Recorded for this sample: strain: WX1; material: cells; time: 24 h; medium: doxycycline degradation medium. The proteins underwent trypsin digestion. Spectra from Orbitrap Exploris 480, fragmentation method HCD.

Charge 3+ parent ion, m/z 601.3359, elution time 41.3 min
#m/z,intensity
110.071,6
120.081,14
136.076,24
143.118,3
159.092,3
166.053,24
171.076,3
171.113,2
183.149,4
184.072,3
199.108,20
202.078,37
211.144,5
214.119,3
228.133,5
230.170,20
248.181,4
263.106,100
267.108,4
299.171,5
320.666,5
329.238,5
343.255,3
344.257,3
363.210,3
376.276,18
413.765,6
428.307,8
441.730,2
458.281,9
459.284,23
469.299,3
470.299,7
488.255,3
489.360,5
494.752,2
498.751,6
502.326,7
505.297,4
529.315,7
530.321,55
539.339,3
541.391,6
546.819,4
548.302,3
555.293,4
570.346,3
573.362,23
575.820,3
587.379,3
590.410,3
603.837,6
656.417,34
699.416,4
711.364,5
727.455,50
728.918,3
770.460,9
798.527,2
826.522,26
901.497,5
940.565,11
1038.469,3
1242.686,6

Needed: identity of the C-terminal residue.
Methionine (M)

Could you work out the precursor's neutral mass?
Using (m/z − 1.00728) × 3, the mass is 1800.986 Da.

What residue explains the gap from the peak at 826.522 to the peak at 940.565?
The residue matching the gap of 114.043 is asparagine (N), residue mass 114.043.

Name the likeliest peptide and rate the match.
(tmt)-VVLDAVNSTGGIAIPM(ox) (99%)

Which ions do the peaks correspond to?
- y1, 166.053
- y2-CH4SO, 199.108
- int(GGI), 228.133
- tag ion, 230.170
- y2, 263.106
- int(GGIA), 299.171
- b1, 329.238
- b2, 428.307
- b3, 541.391
- b4, 656.417
- b5, 727.455
- a6, 798.527
- b6, 826.522
- prec²⁺, 901.497
- b7, 940.565
- b11, 1242.686

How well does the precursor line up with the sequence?
Error 0.0 ppm vs. calculated m/z 601.3359.

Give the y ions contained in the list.
y1 and y2.

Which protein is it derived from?
Phosphoglucosamine mutase (glmM, A0AAD1DVL6, Chryseobacterium indologenes), residues 185 to 200 (not unique: other genes encoding it, 3).